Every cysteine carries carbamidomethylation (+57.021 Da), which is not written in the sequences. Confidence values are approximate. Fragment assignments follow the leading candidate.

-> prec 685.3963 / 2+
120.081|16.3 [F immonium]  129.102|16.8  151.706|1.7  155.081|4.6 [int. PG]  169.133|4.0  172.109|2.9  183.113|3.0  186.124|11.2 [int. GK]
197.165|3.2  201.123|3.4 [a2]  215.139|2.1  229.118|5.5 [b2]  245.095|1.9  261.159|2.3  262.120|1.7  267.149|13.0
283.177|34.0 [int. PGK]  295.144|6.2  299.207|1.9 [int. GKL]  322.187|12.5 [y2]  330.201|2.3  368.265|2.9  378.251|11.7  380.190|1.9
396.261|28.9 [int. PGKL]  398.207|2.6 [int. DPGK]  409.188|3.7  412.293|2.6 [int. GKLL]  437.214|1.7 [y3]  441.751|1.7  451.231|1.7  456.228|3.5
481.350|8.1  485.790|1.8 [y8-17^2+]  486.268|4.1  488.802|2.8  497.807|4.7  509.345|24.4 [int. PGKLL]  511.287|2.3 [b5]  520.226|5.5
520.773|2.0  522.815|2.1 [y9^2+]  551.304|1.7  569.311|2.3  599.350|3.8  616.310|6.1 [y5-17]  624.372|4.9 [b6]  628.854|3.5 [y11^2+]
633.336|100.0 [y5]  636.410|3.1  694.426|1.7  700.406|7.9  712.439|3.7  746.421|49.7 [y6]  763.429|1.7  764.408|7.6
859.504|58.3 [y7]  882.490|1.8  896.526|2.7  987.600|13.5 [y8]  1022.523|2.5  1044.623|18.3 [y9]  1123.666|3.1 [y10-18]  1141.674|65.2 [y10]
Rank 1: IDPGKLLPVDRF
Posterior probability: 99%
Formula: C64H104N16O17
Error: +1.1 ppm
Matched intensity: 75%
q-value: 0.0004
Taxon: Caenorhabditis elegans
Residues whose order the peaks leave open: P8-V9, R11-F12

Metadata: The analysed material came from Caenorhabditis elegans. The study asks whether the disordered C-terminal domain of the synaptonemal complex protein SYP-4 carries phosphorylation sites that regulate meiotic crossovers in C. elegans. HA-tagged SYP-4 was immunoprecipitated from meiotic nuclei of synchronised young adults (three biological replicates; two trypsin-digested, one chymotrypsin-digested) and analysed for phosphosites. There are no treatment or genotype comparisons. Conditions of this sample: strain: syp-4::ha(ie29); gfp::cosa-1(meIs8); genotype: HA-tagged SYP-4, GFP-tagged COSA-1; material: meiotic nuclei from germline; time: young adult (48 hours after L1); medium: peptone-enriched nematode growth medium with E. coli OP50; treatment: bait: anti-HA antibody (SYP-4::HA); extract: anti-HA immunoprecipitation, in-gel digestion. Protease for the digest: chymotrypsin.